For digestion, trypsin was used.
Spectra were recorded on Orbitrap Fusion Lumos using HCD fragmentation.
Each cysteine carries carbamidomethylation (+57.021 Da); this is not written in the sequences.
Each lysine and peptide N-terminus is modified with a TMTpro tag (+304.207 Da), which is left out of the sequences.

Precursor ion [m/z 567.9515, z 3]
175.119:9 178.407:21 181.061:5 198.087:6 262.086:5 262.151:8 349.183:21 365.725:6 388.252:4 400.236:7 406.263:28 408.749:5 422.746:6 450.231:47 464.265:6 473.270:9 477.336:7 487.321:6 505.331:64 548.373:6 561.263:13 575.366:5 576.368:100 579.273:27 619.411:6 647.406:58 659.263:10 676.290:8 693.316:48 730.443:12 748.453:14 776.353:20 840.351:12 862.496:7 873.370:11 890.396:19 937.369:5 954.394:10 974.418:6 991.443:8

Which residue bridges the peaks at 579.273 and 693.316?
Peak-to-peak difference 114.043; matches asparagine (N), residue mass 114.043.

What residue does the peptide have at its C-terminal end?
Arginine, written R.

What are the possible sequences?
TVAATNM[+15.9949]NETSSR (confidence 0.99)

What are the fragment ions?
y1+ at 175.12, y2+ at 262.15, y3+ at 349.18, y4+ at 450.23, y5+ at 579.27, y6+ at 693.32, y7+ at 840.35, y8+ at 954.39, b1+ at 406.26, b2+ at 505.33, b3+ at 576.37, b4+ at 647.41, b5+ at 748.45, b6+ at 862.50, y5-H2O+ at 561.26, y6-NH3+ at 676.29, y7-CH4SO+ at 776.35, y8-CH4SO+ at 890.40, y8-NH3+ at 937.37, y9-CH4SO+ at 991.44, b2-H2O+ at 487.32, b5-H2O+ at 730.44, a2+ at 477.34, a3+ at 548.37, a4+ at 619.41, internal NM[+15.9949] at 262.09

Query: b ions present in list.
b1, b2, b3, b4, b5 and b6.

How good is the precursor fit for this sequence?
The mass error is +0.2 ppm, as the calculated m/z is 567.9514.